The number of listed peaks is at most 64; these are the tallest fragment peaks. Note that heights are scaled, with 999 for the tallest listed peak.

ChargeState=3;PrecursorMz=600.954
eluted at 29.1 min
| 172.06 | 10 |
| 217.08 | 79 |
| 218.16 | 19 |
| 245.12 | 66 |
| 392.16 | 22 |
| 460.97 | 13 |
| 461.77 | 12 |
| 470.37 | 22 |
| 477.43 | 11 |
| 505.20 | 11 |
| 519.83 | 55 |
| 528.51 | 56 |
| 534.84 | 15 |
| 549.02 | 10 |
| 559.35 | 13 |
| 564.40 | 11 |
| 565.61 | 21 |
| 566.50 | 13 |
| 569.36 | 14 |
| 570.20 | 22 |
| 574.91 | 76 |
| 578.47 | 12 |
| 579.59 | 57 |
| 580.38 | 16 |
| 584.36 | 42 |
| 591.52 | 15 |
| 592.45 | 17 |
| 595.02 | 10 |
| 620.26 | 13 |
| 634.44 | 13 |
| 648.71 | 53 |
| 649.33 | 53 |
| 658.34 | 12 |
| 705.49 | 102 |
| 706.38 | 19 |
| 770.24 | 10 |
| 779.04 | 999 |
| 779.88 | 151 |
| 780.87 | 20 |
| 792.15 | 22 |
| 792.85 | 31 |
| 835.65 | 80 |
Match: MIFLEVEHPNEEDAK
Probability correct: 0.99
Modifications: none
Matched intensity: 66%
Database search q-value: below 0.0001
Stretches of unproven order: V6-E7, H8-K15
Assignments: [(470.37, "y(8)(2+)"), (584.36, "y(10)(2+)"), (648.71, "y(11)(2+)"), (779.04, "y(13)(2+)"), (519.83, "y(13)(3+)"), (835.65, "y(14)(2+)"), (245.12, "b(2)"), (392.16, "b(3)"), (217.08, "a(2)"), (705.49, "y(12)(2+) or y(6)")]

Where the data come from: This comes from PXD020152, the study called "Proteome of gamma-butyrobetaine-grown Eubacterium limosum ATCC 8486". Species of origin: Eubacterium limosum. The sample: strain: ATCC 8486; genome: CP019962.1; material: cells; treatment: gamma-butyrobetaine as growth substrate; dose: 50 mM; medium: defined anaerobic low salt medium. The digestion used trypsin. Which instrument? Orbitrap Fusion. Fragments were measured at unit resolution, so match them within 0.5 m/z.